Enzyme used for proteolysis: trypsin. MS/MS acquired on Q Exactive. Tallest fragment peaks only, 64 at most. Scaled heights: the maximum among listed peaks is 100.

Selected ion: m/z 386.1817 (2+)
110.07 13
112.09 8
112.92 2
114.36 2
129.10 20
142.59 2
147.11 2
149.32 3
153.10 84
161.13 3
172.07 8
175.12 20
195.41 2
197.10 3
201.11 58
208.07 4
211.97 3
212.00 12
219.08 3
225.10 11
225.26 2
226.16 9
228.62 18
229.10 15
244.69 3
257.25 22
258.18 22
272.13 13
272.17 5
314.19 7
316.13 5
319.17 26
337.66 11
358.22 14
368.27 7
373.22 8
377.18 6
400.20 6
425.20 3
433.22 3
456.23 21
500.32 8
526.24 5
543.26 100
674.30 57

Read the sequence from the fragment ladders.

The precursor m/z of 386.1817 at charge 2+ translates to a neutral mass of 770.349 Da.

From the C-terminus, the y series, with water plus one proton (19.018) as its origin:
y1 175.12: +156.10 = R
y3 319.17: +144.05 = perhaps G + S (order unknown)
y4 456.23: +137.06 = H
y5 543.26: +87.03 = S
y6 674.30: +131.04 = M
Step from the final y ion to the whole peptide (MH+): 97.06 = P

b ions read from the N-terminal end; the starting point is a proton (1.007):
b2 229.10: +228.09 = perhaps D + L/I, or E + V, or M + P, or N + N (order unknown)
b3 316.13: +87.03 = S

That gives PMSH[144.05]R; these steps do not settle the rest.

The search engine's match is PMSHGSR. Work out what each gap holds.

144.05 Da is GS, whose residues add up to 144.053.
Whole peptide: calculated 770.349 Da, measured 770.349.

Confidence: high, 98%
Ion assignments: 110.07 -> H immonium, 112.09 -> R-NH3 immonium, 175.12 -> y1, 197.10 -> internal SH-CO, 201.11 -> a2, 225.10 -> internal SH, 228.62 -> y4^2+, 229.10 -> b2, 272.13 -> y5^2+, 316.13 -> b3, 319.17 -> y3, 337.66 -> y6^2+, 377.18 -> precursor-H2O^2+, 456.23 -> y4, 526.24 -> y5-NH3, 543.26 -> y5, 674.30 -> y6